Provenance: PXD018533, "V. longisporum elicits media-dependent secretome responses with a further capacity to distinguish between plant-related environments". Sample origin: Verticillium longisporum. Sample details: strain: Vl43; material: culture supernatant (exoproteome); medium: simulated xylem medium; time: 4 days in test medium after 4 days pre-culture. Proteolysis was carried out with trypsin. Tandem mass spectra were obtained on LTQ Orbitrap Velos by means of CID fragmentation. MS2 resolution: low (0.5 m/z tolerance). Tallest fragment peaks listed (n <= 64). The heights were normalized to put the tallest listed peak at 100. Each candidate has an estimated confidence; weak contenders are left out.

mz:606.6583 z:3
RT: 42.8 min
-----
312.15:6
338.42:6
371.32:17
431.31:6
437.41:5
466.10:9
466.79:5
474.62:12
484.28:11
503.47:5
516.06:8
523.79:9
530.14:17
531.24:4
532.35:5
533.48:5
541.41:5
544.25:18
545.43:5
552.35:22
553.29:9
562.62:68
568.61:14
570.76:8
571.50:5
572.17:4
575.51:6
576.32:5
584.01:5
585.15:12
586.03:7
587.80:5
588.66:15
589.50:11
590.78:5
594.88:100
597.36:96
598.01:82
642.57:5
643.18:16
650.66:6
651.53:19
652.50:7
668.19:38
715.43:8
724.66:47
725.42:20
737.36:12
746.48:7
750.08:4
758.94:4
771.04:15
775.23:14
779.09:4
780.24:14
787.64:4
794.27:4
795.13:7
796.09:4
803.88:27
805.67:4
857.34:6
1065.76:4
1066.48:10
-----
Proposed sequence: DPGTLTKTGPLSFNELK
ID confidence: 99%
Not ruled out: none
Modified residues: none
Formula: C81H132N20O27
Theoretical neutral mass: 1816.9571 Da
Precursor error: -2.2 ppm
Share of listed intensity explained: 27%
Cleavages seen: 8 of 16
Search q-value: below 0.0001
Precursor neutral mass: 1816.953 Da
Ion assignments:
b4 or y3-H2O: 371.32
b5-H2O or y8-NH3^2: 466.10
y8^2: 474.62
b5: 484.28
b11^2: 541.41
y16^3: 568.61
b12^2 or b6: 585.15
y12^2: 668.19
b14^2 or y13-H2O^2: 715.43
y13^2: 724.66
y6: 737.36
b15-H2O^2: 771.04
y14^2: 775.23
b15^2: 780.24
y15^2: 803.88